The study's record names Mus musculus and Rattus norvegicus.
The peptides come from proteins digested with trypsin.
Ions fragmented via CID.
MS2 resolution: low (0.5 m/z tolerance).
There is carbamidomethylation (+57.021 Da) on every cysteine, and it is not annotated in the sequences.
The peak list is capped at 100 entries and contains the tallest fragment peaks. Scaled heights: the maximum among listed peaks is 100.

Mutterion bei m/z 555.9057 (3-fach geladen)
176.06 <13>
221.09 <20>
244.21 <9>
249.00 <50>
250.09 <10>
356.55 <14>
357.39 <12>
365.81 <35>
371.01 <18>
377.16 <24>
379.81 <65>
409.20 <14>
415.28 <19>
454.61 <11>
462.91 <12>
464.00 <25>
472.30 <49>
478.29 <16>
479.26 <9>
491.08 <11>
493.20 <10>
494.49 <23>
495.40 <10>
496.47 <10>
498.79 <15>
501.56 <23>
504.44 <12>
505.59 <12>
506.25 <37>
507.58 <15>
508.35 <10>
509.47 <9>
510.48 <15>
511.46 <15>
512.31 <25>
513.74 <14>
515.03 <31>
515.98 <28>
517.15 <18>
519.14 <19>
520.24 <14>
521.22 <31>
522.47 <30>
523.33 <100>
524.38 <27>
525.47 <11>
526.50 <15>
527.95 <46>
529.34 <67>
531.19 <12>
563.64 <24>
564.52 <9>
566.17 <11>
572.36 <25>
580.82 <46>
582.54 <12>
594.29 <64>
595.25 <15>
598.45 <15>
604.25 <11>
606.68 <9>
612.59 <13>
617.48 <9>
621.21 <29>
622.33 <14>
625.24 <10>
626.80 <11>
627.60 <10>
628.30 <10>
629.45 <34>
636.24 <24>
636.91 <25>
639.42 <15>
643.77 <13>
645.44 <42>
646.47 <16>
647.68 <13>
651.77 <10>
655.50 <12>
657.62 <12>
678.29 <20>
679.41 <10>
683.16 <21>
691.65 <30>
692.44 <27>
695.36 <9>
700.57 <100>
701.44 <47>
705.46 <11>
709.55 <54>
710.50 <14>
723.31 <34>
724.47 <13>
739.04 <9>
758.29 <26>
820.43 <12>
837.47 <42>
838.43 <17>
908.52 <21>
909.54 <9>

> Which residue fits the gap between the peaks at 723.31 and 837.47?
The step is 114.16; asparagine (N) has residue mass 114.04 and matches it.

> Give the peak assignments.
409.20: y3
594.29: y5
723.31: y6
837.47: y7
908.52: y8
580.82: y10 2+
645.44: y11 2+
709.55: y12 2+
249.00: b2
377.16: b3
506.25: b4
621.21: b5
758.29: b6
379.81: b6 2+
415.28: b7 2+
472.30: b8 2+
629.45: b11 2+
221.09: a2
523.33: y4 or y9 2+
595.25: y5 isotope
622.33: b5 isotope
724.47: y6 isotope
838.43: y7 isotope
909.54: y8 isotope

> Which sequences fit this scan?
(-17.03)-QHQEDHANEANYAR
Reliability: confident, 99%

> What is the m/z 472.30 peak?
mz=472.30; ion=b8 2+; description=the first 8 residues (QHQEDHAN), charge 2+

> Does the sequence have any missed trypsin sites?
Missed sites: 0.

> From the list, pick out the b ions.
b2, b3, b4, b5, b6, b7, b8 and b11.